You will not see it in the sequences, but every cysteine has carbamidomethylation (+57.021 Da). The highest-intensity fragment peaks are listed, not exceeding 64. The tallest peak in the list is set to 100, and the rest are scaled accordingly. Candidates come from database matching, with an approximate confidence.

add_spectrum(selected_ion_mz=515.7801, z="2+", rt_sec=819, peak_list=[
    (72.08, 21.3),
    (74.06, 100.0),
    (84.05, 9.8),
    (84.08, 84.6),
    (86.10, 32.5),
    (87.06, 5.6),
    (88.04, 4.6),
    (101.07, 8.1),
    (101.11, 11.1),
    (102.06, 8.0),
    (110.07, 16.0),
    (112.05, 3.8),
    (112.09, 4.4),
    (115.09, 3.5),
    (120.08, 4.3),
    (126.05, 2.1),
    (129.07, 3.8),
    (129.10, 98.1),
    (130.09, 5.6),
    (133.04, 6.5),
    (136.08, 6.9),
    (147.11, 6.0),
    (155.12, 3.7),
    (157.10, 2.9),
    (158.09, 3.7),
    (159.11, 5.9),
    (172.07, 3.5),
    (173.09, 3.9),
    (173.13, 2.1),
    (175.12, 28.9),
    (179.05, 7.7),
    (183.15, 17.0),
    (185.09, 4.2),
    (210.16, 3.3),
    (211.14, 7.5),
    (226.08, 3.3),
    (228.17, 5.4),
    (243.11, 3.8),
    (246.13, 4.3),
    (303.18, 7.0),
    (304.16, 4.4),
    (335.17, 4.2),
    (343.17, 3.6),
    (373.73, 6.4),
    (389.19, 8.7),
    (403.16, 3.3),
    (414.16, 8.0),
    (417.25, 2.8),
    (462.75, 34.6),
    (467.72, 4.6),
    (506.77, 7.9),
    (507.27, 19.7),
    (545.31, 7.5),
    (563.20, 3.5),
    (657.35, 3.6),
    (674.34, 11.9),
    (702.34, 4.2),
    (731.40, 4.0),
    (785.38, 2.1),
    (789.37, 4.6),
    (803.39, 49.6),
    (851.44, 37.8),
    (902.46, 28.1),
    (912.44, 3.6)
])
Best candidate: KVEEQLER [near certain, 99%]
Modifications: none
Theoretical neutral mass: 1029.5455 Da
Precursor error: +0.2 ppm
Explained intensity: 43%
Bond coverage: 7 of 7
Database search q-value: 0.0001
Taxon: Giardia intestinalis
Assigned peaks: 72.08: immonium V | 84.05: immonium E-H2O | 84.08: immonium K-NH3 | 86.10: immonium L/I | 101.07: immonium Q | 101.11: a1 | 102.06: immonium E | 112.09: immonium R-NH3 | 158.09: y1-NH3 | 175.12: y1 | 210.16: b2-H2O | 211.14: b2-NH3 | 228.17: b2 | 304.16: y2 | 417.25: y3 | 507.27: p-NH3^2 | 545.31: y4 | 674.34: y5 | 785.38: y6-H2O | 803.39: y6 | 902.46: y7

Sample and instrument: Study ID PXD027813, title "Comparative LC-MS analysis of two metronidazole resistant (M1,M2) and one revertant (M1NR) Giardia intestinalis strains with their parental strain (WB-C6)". The biological material was derived from Giardia lamblia ATCC 50803. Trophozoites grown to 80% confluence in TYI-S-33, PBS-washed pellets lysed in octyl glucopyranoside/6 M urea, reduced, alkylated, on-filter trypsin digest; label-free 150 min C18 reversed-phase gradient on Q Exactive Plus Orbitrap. Sample details: material: trophozoite cells; medium: TYI-S-33; strain: WB-C6; genotype: parental, metronidazole sensitive. Cleaved with trypsin. Run on Q Exactive Plus, fragmented with HCD.